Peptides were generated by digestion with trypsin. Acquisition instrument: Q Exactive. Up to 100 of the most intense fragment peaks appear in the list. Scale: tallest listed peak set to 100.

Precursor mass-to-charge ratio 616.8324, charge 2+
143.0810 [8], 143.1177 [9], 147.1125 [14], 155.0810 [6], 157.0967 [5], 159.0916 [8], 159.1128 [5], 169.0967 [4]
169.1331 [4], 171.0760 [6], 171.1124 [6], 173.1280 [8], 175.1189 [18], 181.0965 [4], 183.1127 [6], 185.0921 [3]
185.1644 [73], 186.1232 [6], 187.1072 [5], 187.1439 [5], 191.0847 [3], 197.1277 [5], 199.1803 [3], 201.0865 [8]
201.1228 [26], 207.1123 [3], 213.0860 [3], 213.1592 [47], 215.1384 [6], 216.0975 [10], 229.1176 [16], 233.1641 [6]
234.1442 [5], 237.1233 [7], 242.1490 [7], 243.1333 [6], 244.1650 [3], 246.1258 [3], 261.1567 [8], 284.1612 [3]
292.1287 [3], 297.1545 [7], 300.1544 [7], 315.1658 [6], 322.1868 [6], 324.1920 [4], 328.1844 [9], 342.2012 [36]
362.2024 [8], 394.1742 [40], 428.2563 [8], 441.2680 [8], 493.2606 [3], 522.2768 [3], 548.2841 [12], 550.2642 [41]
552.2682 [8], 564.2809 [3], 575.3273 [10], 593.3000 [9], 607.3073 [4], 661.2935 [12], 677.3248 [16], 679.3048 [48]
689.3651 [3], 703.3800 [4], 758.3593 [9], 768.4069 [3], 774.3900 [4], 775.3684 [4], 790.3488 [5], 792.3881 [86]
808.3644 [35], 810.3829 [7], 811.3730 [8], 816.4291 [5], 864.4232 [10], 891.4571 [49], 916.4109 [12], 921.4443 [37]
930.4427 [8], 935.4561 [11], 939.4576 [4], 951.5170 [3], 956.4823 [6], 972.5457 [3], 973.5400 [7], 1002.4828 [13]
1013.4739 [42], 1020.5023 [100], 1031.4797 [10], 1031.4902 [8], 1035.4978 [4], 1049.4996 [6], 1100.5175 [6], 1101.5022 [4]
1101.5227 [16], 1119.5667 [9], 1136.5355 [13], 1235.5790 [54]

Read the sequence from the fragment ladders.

The 2+ precursor at m/z 616.8324 corresponds to a neutral mass of 1231.650 Da.

Start at 19.018 (water plus a proton) and follow the y series from the C-terminus:
y1 147.1125: +128.0947 = K
y2 234.1442: +87.0317 = S
y3 394.1742: +160.0300 = C(+57.02)
y(n) 550.2642: +156.0900 = a gap, perhaps R, or G + V
y(n) 679.3048: +129.0406 = E
y(n) 792.3881: +113.0833 = L/I
y(n) 891.4571: +99.0690 = V
y(n) 1020.5023: +129.0452 = E
y(n) 1119.5667: +99.0644 = V
The last y ion falls 113.09 short of MH+, which corresponds to L/I

Take a proton (1.007) as the start and read the b series from the N-terminus:
b2 213.1592: +212.1519 = a gap, perhaps L/I + V
b3 342.2012: +129.0420 = E
b4 441.2680: +99.0668 = V

These singly charged ions give only part of the sequence: LVEVLE[156.0900 Da]C(cam)SK. Leu and Ile weigh the same, so both are written L.

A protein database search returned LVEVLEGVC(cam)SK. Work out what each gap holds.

GV accounts for the 156.0900 gap (calc. 156.090).
Calculated mass 1231.648 Da; observed 1231.650 Da.

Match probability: 99%
Labelled peaks:
ion	m/z
y1 +K	147.1125
y2 +S	234.1442
y3 +C(cam)	394.1742
y5 +GV	550.2642
y6 +E	679.3048
y7 +L	792.3881
y8 +V	891.4571
y9 +E	1020.5023
y10 +V	1119.5667
b2 +LV	213.1592
b3 +E	342.2012
b4 +V	441.2680
y6-H2O	661.2935
y7-NH3	775.3684
y9-H2O	1002.4828
b3-H2O	324.1920
a2	185.1644
int(GV)	157.0967
int(VE-CO)	201.1228
int(LE-CO)	215.1384
int(VE)	229.1176
int(LE)	243.1333
int(LEG)	300.1544
int(VEV)	328.1844